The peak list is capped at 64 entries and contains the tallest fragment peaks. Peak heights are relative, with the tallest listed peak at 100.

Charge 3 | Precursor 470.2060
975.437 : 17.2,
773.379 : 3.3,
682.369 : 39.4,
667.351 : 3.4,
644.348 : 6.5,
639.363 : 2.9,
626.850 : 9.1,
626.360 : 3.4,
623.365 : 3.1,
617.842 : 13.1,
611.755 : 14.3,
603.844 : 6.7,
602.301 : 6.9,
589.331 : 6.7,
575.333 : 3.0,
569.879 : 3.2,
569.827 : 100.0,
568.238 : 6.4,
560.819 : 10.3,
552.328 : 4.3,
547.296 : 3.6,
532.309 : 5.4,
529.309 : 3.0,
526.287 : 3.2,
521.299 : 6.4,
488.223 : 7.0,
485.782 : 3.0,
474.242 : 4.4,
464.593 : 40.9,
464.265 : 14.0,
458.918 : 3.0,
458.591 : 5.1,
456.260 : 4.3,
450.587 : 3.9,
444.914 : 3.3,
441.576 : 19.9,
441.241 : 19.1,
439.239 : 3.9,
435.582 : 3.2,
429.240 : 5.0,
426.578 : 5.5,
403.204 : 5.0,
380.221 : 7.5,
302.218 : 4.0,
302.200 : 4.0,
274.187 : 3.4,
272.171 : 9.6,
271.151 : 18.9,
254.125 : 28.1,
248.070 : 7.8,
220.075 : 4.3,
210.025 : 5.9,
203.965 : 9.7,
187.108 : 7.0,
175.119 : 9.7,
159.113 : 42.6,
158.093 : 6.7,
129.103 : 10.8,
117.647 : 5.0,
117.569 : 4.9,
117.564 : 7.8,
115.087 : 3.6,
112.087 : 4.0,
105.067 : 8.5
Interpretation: SVSC[Carbamidomethyl]SDEDEKPR
ID confidence: almost certain
Mods: carbamidomethylation on C4; Elemental formula: C54H89N17O25S; Calculated monoisotopic mass: 1407.5936 Da; Intensity explained: 20%; From protein: BRCA2-interacting transcriptional repressor EMSY (EMSY, Q7Z589); Species: Homo sapiens; Order taken from the database: S1-V2, S5-D6, E7-D8, E9-K10
Assigned peaks: [(159.11, "a(2)"), (975.44, "y(8)"), (611.76, "y(10)^2+"), (175.12, "y(1)"), (272.17, "y(2)"), (187.11, "b(2)"), (488.22, "y(8)^2+"), (158.09, "y(1)-NH3"), (568.24, "y(9)^2+"), (112.09, "Imm-R-NH3"), (773.38, "y(6)"), (529.31, "y(4)")]

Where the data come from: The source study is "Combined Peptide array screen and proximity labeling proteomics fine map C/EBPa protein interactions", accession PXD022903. The biological material was derived from Homo sapiens. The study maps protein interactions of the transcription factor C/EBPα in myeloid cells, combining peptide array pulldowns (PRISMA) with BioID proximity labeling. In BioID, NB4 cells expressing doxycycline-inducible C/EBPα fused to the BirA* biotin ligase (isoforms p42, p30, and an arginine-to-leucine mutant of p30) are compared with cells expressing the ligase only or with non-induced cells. Sample details: strain: NB4; material: cells; extract: neutravidin pulldown of biotinylated proteins; method: BioID, label-free DDA, Q Exactive HF-X. Protease: trypsin. The technique used to fragment the peptides was HCD.